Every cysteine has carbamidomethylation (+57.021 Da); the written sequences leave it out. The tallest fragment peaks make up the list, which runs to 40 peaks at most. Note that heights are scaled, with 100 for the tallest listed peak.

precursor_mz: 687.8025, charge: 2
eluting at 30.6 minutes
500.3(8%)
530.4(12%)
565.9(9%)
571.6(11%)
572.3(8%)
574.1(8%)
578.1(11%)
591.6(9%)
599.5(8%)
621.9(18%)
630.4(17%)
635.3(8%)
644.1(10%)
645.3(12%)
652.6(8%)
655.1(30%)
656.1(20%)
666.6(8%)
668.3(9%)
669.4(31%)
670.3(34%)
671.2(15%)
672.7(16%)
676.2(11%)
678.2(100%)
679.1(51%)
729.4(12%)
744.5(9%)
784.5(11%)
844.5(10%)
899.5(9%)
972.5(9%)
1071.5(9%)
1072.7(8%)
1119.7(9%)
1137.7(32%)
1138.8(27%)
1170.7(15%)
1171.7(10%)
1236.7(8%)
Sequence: VRYEDEINKR + an iron(III) ion in place of three protons (+52.911 Da) (site open)
Estimated probability: 0.30
Peak annotations: [(530.4, "y4"), (1119.7, "y8")]

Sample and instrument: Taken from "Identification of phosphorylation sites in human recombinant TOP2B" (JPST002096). Organism: Homo sapiens. Conditions of this sample: strain: HEK293 (protein source); material: recombinant deubiquitinated TOP2B protein, gel band; treatment: ERK2 kinase; method: nano C18 LC-MS/MS, LTQ-Orbitrap Velos Pro, CID top-10. The peptides come from proteins digested with trypsin. Fragmentation method: CID. Fragment masses are of low resolution, good to about 0.5 m/z.